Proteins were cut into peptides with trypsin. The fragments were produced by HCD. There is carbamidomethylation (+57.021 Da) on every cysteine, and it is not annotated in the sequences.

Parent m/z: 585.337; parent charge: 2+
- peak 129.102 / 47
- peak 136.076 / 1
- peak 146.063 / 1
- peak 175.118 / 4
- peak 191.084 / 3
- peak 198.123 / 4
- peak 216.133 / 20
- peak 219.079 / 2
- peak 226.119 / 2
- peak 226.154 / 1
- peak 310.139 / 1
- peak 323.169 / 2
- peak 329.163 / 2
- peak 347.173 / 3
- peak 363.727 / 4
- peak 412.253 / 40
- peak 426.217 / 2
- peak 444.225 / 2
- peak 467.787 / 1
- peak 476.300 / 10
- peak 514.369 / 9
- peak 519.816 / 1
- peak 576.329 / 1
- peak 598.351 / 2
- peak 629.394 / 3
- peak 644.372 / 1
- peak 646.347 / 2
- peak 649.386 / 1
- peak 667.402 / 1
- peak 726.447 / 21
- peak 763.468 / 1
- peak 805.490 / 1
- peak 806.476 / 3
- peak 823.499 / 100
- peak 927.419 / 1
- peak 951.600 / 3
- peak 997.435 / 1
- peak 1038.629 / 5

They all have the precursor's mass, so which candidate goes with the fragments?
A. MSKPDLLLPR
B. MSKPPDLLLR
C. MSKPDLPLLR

The answer is MSKPPDLLLR, option B.

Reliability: secure, 99%
Identified fragments: y7 at 823.499, y7²⁺ at 412.253, y6 at 726.447, internal SK at 216.133, y8²⁺ at 476.300, y4 at 514.369, y9 at 1038.629, y6²⁺ at 363.727, y1 at 175.118, internal SK-H2O at 198.123, y8 at 951.600, y5 at 629.394, b3 at 347.173, y7-NH3 at 806.476, a2 at 191.084, b4 at 444.225, b2 at 219.079, b3-H2O at 329.163, b4-H2O at 426.217, y9²⁺ at 519.816, y8-NH3²⁺ at 467.787, internal PPD at 310.139, y7-H2O at 805.490, internal PPDLLL at 649.386, internal KP at 226.154, p-H2O²⁺ at 576.329